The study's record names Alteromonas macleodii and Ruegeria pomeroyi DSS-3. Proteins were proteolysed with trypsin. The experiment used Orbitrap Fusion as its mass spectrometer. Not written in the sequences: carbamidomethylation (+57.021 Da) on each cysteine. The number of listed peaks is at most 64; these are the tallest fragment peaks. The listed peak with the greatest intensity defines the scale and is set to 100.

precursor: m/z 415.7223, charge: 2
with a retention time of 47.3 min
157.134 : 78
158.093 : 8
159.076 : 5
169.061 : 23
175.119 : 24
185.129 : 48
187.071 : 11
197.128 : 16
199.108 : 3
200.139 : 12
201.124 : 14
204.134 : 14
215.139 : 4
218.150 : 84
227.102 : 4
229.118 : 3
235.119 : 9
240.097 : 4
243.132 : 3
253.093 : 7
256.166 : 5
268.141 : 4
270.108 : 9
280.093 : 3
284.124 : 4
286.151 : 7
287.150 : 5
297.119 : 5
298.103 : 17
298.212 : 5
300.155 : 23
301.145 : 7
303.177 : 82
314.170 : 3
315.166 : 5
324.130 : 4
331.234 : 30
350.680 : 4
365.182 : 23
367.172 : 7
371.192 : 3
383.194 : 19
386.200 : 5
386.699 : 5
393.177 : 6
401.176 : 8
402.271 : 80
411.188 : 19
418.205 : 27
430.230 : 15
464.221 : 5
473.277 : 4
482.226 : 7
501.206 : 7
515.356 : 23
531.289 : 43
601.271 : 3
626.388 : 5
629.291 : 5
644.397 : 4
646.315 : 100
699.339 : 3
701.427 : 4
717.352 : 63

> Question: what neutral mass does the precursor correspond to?
The m/z less the proton mass (1.00728), all multiplied by 2, is 829.430 Da.

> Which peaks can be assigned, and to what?
y6 = 646.315 | y3 = 303.177 | a2 = 157.134 | y7 = 717.352 | b2 = 185.129 | y5 = 531.289 | y4 = 418.205 | y1 = 175.119 | b3 = 300.155 | internal-DL-CO = 201.124 | y1-NH3 = 158.093 | y4-NH3 = 401.176 | y3-NH3 = 286.151 | y6-NH3 = 629.291 | internal-DL = 229.118 | y7-H2O = 699.339

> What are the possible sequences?
1. LADLDGAR: 98%
Likely interfering peptide: EGEIAIAK [z=2] - b2 = 187.071 | y2 = 218.150 | y3 = 331.234 | y4 = 402.271 | y5 = 515.356 | y6 = 644.397